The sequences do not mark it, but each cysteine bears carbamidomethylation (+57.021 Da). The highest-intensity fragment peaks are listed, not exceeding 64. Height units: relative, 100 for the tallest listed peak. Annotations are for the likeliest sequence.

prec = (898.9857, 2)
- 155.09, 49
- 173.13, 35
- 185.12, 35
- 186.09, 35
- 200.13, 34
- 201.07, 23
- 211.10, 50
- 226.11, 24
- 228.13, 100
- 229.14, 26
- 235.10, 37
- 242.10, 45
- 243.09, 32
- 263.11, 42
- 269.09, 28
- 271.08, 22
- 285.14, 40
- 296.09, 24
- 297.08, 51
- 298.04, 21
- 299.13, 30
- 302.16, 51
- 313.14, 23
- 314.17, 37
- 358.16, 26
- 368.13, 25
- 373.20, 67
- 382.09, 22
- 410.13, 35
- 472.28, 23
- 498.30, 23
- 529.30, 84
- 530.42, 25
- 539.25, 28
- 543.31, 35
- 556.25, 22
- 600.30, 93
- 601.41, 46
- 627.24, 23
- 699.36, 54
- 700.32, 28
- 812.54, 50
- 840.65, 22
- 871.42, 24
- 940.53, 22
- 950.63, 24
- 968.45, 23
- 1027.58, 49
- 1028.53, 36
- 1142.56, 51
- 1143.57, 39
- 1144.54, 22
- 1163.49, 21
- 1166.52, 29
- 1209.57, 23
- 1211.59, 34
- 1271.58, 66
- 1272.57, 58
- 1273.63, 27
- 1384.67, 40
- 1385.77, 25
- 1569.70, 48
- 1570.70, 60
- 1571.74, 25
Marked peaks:
155.09 → y1 +K[+8.0142]
302.16 → y2 +F
373.20 → y3 +A
472.28 → y4 +V
529.30 → y5 +G
600.30 → y6 +A
699.36 → y7 +V
812.54 → y8 +L
940.53 → y9 +Q
1027.58 → y10 +S
1142.56 → y11 +D
1271.58 → y12 +E
1384.67 → y13 +L
1569.70 → y16 +GGA
228.13 → b2 +VQ
285.14 → b3 +G
840.65 → y17-H2O++
211.10 → b2-NH3
968.45 → b10-NH3
200.13 → a2
314.17 → a4
498.30 → a6
627.24 → a7 or y12-H2O++
530.42 → y5 iso1
601.41 → y6 iso1
700.32 → y7 iso1
1028.53 → y10 iso1
1143.57 → y11 iso1
1272.57 → y12 iso1
1385.77 → y13 iso1
Proposed sequence: VQGGALEDSQLVAGVAFK[+8.0142]
Conf.: high
Other candidates: none close
Chemical formula: C73[13C]6H129N19[15N]2O26; Mass error: +0.5 ppm; Intensity explained: 57%; Backbone bonds with an ion: 15 of 17; Source protein: T-complex protein 1 subunit eta (CCT7, Q99832); Species: Homo sapiens; Residues whose order the peaks leave open: V1-Q2, G4-A5

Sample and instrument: Taxon: Homo sapiens. The instrument in this experiment was Orbitrap Fusion. The fragment scans are low resolution (about ±0.5 m/z).